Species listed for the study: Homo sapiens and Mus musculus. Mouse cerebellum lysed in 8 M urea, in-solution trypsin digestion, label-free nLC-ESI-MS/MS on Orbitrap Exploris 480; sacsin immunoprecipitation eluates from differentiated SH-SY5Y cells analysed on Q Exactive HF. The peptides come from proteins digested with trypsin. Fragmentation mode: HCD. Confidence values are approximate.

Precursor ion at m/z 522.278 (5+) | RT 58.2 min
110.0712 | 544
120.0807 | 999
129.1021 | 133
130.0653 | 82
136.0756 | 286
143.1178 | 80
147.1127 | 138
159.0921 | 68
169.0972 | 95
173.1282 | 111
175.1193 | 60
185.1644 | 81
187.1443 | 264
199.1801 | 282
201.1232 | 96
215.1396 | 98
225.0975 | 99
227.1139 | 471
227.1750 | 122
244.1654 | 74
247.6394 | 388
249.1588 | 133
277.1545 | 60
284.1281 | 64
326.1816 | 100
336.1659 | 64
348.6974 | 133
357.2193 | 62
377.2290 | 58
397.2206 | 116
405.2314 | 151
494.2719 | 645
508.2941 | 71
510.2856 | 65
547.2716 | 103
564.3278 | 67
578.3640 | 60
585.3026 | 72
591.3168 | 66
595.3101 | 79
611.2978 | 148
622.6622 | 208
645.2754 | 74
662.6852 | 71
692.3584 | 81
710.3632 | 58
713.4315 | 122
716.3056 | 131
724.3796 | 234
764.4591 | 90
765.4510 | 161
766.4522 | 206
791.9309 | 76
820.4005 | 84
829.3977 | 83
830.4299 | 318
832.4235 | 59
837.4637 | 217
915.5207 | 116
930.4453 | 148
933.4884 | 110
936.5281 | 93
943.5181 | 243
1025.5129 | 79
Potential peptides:
1. LLSHC(cam)LLVTLASHHPADFTPAVHA (very high, 99%)
Mods: carbamidomethylation on C5
Monoisotopic mass: 2606.3428 Da
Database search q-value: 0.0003
Order not fixed by the main ion series: S3-C5, T9-H14, P15-D17, F18-T19, H23-A24
Assignments: 227.1139 is y2, 326.1816 is y3, 397.2206 is y4, 494.2719 is y5, 247.6394 is y5^2, 1025.5129 is y10, 227.1750 is b2, 611.2978 is b5, 724.3796 is b6, 837.4637 is b7, 936.5281 is b8, 791.9309 is b14^2, 933.4884 is b17^2, 622.6622 is b17^3, 510.2856 is b9-H2O^2, 199.1801 is a2, 169.0972 is internal PA, 173.1282 is internal LS-CO, 187.1443 is internal TL-CO, 201.1232 is internal LS, 215.1396 is internal TL, 225.0975 is internal SH, 110.0712 is Imm-H, 120.0807 is Imm-F